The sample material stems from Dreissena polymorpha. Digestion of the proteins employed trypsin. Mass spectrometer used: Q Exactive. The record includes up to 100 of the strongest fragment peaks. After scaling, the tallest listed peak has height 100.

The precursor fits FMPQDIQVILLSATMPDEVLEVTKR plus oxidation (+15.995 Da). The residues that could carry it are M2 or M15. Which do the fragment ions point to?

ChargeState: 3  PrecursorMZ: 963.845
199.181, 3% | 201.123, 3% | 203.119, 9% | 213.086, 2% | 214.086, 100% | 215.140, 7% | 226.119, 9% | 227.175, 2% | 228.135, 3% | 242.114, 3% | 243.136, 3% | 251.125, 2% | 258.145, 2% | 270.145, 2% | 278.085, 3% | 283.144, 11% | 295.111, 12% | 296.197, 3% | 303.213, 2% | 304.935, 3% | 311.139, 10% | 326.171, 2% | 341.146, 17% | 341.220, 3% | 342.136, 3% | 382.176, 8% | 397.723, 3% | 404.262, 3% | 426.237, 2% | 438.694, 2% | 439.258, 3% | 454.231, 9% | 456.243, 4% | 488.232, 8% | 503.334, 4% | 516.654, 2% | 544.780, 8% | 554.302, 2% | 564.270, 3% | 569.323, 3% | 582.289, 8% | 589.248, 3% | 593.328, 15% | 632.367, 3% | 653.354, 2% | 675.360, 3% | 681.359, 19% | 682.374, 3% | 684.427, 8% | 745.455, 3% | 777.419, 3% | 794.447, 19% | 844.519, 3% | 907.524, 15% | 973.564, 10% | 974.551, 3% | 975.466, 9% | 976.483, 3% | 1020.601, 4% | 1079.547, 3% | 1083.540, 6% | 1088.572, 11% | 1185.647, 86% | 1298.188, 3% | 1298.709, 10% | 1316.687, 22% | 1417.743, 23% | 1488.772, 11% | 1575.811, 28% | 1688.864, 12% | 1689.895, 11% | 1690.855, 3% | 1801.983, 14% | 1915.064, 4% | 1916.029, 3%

M2 is the modified position, so the peptide reads FM[Oxidation]PQDIQVILLSATMPDEVLEVTKR. What is seen for y11 at 1316.687, y12 at 1417.743 and y14 at 1575.811 fits M2 and does not fit M15.

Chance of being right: 0.99
Annotation:
mz,ion
295.111,b2
303.213,y2
341.146,int. PQD
341.220,int. IQV
404.262,y3
454.231,int. PQDI
456.243,int. DIQV
503.334,y4
582.289,int. PQDIQ
593.328,y10++
632.367,y5
681.359,int. PQDIQV
745.455,y6
844.519,y7
973.564,y8
975.466,b8
1185.647,y10
1298.188,y23++
1316.687,y11
1417.743,y12
1488.772,y13
1575.811,y14
1688.864,y15
1801.983,y16
1915.064,y17